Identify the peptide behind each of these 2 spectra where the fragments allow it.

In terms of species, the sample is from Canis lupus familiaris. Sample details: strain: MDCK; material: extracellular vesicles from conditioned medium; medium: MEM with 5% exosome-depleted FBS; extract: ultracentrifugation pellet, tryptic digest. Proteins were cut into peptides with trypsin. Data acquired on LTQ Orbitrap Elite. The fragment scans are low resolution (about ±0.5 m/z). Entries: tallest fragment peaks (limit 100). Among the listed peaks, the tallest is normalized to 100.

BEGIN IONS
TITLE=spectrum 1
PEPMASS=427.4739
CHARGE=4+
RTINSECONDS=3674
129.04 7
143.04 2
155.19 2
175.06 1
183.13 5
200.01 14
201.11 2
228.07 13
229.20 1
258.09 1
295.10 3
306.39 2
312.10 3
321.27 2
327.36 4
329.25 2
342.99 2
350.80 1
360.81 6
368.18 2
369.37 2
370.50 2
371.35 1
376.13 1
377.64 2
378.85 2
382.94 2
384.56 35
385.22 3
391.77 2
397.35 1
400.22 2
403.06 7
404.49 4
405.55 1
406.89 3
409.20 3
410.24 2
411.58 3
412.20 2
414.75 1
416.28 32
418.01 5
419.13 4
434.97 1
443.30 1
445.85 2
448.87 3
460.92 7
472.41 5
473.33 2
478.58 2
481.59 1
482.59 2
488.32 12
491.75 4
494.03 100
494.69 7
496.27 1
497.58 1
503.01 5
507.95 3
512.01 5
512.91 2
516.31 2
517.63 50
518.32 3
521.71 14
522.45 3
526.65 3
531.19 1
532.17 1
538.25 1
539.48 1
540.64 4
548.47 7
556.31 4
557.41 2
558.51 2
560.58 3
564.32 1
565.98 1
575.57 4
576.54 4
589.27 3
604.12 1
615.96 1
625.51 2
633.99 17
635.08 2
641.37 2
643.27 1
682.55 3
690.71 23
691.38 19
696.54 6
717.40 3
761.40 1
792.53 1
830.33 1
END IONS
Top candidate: [Carbamidomethyl]-VAVNDAHLLQYNHR
Certainty: 80%
Marked peaks:
y12+++	494.03
y13+++	517.63
y9+++	384.56
y11++	690.71
y10++	633.99
a2	200.01
b2	228.07
y12-H2O+++ or y12-NH3+++	488.32
y7++	472.41
b5	556.31
y4	589.27
y2	312.10
y5	717.40

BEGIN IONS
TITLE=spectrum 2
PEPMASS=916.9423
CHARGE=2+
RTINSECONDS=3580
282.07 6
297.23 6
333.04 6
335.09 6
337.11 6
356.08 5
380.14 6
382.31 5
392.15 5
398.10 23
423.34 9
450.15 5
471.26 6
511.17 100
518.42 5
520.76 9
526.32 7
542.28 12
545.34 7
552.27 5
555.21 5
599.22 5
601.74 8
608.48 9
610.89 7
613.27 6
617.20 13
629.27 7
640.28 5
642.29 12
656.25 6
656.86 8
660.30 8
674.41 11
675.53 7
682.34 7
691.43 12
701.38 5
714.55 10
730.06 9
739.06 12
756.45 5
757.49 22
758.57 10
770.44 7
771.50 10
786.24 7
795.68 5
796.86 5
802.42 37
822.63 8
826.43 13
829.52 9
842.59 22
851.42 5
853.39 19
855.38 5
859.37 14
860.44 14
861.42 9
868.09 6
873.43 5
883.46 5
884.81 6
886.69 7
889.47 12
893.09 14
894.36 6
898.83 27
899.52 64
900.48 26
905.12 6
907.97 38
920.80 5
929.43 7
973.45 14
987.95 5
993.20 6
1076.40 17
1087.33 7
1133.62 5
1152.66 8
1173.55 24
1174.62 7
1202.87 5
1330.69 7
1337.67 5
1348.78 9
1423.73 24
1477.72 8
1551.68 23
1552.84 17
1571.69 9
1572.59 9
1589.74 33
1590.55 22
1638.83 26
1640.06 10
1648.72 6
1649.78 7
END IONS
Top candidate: [Carbamidomethyl]-HSQSYSLSEGSQQLPK
Certainty: 50%
Other possibilities: H[Carbamidomethyl]SQSYSLSEGSQQLPK (40%)
These differ only in where the modification sits.
Marked peaks, taking the likeliest candidate:
prec-H2O++	907.97
b14	1589.74
y15	1638.83
y11	1173.55
y13	1423.73
y14	1551.68
b14 M+1	1590.55
y7	757.49
b9	1076.40
y14 M+1	1552.84
b7	860.44
y9	973.45
b5-H2O	642.29
b13++	739.06
y7 M+1	758.57
b14-H2O	1571.69
b14-H2O M+1	1572.59
b7 M+1	861.42
b5	660.30
y6-H2O	682.34
b12-H2O	1330.69
b8-H2O	929.43
y11 M+1	1174.62
b2	282.07
y5	613.27
b3-H2O	392.15
a3	382.31
b10	1133.62